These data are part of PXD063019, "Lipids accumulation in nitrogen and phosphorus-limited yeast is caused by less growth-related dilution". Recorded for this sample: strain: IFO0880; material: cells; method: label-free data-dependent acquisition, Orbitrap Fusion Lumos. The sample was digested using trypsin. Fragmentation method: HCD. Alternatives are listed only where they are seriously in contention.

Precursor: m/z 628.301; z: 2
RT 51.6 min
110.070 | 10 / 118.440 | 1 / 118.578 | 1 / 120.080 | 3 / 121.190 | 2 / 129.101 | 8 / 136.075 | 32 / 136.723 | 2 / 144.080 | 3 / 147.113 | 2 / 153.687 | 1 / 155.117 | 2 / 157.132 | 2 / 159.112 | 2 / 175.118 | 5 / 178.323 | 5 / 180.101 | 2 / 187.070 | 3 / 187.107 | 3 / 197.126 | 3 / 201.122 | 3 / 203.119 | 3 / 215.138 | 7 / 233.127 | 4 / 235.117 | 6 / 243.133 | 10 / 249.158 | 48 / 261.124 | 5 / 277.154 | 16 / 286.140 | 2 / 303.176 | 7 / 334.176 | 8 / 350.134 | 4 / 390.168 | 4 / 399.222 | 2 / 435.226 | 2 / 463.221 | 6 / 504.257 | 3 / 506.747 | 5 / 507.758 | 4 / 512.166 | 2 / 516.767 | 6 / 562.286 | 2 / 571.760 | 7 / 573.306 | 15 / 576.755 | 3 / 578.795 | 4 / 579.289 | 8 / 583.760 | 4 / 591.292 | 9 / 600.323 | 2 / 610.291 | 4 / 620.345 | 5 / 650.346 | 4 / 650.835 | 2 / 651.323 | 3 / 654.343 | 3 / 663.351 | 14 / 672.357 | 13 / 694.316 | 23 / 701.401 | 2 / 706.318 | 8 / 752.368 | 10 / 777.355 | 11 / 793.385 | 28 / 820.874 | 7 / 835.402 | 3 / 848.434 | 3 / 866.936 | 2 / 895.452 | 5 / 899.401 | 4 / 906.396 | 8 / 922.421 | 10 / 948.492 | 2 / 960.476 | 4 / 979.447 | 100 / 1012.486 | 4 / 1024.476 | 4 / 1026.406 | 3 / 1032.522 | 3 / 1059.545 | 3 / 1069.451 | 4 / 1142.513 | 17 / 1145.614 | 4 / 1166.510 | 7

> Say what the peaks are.
120.080 Imm-F; 136.075 Imm-Y; 175.118 y1; 187.070 internal-GE; 249.158 a2; 277.154 b2; 286.140 internal-GEV; 303.176 y3; 334.176 b3; 350.134 internal-YGE; 435.226 a4; 463.221 b4; 562.286 b5; 571.760 y10^2+; 579.289 y5; 694.316 y6; 793.385 y7; 922.421 y8; 979.447 y9; 1142.513 y10

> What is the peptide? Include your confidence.
LYGEVDFEGAR
Assignment confidence: very high
Probable co-eluting peptide: HPTARPGVSEIPTPYEADGEVMR/4 at m/z 628.06, with 235.117 b2; 591.292 y5; 706.318 y6; 777.355 y7; 906.396 y8; 1032.522 b10; 1145.614 b11; 1166.510 y10